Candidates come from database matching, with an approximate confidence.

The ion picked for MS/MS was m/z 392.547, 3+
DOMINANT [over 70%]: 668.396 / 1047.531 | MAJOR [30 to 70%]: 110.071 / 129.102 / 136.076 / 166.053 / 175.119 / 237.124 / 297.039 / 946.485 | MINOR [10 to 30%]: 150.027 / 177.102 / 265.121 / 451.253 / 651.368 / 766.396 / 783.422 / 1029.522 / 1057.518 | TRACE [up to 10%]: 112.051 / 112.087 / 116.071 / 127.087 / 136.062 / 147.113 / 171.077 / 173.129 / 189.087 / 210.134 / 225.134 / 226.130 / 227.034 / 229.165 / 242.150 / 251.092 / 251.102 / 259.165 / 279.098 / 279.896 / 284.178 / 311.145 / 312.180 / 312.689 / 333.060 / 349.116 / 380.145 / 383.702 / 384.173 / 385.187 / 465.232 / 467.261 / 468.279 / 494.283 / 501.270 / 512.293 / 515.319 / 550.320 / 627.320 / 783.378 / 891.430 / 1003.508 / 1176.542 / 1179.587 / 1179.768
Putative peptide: KTYDTVHRR
Match confidence: 99%
Mods: none
Monoisotopic mass: 1174.6207 Da
Share of listed intensity explained: 49%
Backbone bonds with an ion: 7 of 8
Source protein: Calcium-dependent secretion activator 2 (CADPS2, Q86UW7)
Position in protein: 1258-1266
Species: Homo sapiens
Assigned peaks:
m/z 110.071: H immonium
m/z 112.087: R-NH3 immonium
m/z 136.076: Y immonium
m/z 175.119: y1
m/z 226.130: y3-NH3²⁺
m/z 251.102: int(YD-CO)
m/z 279.098: int(YD)
m/z 284.178: y4²⁺
m/z 380.145: int(TYD)
m/z 383.702: y6-NH3²⁺
m/z 451.253: y3-NH3
m/z 465.232: y7-NH3²⁺
m/z 468.279: y3
m/z 494.283: int(TVHR)
m/z 550.320: y4-NH3
m/z 651.368: y5-NH3
m/z 668.396: y5
m/z 766.396: y6-NH3
m/z 783.422: y6
m/z 946.485: y7
m/z 1029.522: y8-H2O
m/z 1047.531: y8

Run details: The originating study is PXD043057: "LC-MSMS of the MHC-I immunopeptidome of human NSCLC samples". Source organism: Homo sapiens. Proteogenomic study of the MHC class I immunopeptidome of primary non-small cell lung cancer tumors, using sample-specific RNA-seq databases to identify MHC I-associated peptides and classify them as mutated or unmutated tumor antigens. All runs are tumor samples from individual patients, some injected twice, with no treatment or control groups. Conditions of this sample: material: lung tumor tissue; clinical group: non-small cell lung carcinoma; extract: MHC class I immunoprecipitation (W6/32), eluted peptides. The workflow contained no protease digestion step. Measured on orbitrap.